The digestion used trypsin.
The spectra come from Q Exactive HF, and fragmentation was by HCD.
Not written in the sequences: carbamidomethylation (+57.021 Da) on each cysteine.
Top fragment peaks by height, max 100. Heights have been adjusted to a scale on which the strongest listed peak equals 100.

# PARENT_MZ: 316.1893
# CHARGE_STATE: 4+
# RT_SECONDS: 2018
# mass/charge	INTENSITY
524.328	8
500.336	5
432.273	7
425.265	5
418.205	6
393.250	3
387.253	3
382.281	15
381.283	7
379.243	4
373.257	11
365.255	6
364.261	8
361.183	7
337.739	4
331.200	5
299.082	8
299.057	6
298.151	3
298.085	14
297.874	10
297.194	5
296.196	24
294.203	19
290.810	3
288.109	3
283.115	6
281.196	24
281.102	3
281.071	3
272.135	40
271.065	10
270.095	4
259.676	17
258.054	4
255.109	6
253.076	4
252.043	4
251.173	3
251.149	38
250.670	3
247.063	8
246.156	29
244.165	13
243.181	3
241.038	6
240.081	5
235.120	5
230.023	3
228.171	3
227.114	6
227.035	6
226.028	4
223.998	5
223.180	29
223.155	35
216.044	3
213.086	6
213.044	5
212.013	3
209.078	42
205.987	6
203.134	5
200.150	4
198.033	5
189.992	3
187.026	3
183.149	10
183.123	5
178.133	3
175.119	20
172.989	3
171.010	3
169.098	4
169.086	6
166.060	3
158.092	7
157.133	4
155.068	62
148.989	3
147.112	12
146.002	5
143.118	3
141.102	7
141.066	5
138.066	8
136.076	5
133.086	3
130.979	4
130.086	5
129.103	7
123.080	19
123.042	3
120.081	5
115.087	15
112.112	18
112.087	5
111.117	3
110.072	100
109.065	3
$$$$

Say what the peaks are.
[(175.119, "y1 +R"), (246.156, "y2 +A"), (361.183, "y3 +D"), (418.205, "y4 +G"), (251.149, "b2 +HL"), (379.243, "b3 +K"), (387.253, "b7++"), (158.092, "y1-NH3"), (223.155, "a2"), (110.072, "H immonium"), (112.087, "R-NH3 immonium")]

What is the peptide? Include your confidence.
#1 HLKPIALAGDAR (confidence 0.98)

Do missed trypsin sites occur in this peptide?
Count: 0.

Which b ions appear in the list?
b2, b3 and b7.

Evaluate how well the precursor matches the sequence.
We calculate m/z 316.1898, so the error is -1.7 ppm.

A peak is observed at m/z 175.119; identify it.
At m/z 175.119: y1, corresponding to the last residue (R), charge 1+.